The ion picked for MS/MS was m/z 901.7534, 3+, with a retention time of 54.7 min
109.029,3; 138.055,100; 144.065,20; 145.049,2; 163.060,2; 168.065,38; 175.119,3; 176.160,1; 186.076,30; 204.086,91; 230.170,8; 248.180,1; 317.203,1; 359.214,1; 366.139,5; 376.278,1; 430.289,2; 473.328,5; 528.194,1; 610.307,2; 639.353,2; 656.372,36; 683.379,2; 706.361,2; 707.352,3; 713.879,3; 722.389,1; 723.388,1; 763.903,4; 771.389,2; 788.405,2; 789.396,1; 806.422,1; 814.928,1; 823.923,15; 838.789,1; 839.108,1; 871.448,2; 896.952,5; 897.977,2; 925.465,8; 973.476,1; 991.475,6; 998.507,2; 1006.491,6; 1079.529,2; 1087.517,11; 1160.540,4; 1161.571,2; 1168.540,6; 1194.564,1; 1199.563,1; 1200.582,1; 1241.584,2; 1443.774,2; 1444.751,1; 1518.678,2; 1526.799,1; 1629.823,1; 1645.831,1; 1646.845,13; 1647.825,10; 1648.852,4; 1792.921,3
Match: [TMT6plex]-ENISDPTSPVR, glycosylated (about 1257 Da of glycan, composition uncertain), taking the precursor as the M+2 isotope peak [90%]
Annotated peaks: 138.055 (HexNAc fragment) | 204.086 (HexNAc) | 168.065 (HexNAc-2H2O) | 656.372 (y6) | 186.076 (HexNAc-H2O) | 144.065 (HexNAc fragment) | 823.923 (Y1^2+) | 1646.845 (Y1) | 1087.517 (Y4^2+) | 230.170 (cleaved tag) | 925.465 (Y2^2+) | 1006.491 (Y3^2+) | 1168.540 (Y5^2+) | 366.139 (HexHexNAc) | 175.119 (y1) | 788.405 (b5) | 639.353 (y6-NH3) | 1443.774 (Y0) | 771.389 (y7) | 359.214 (b1) | 528.194 (Hex2HexNAc) | 722.389 (Y0^2+)

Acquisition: Organism: Equus caballus. Sample conditions: material: saliva; mixed conditions: acute abdominal disease and healthy horses with pooled internal standard. The sample was digested using trypsin. Tandem mass spectra were obtained on Q Exactive Plus.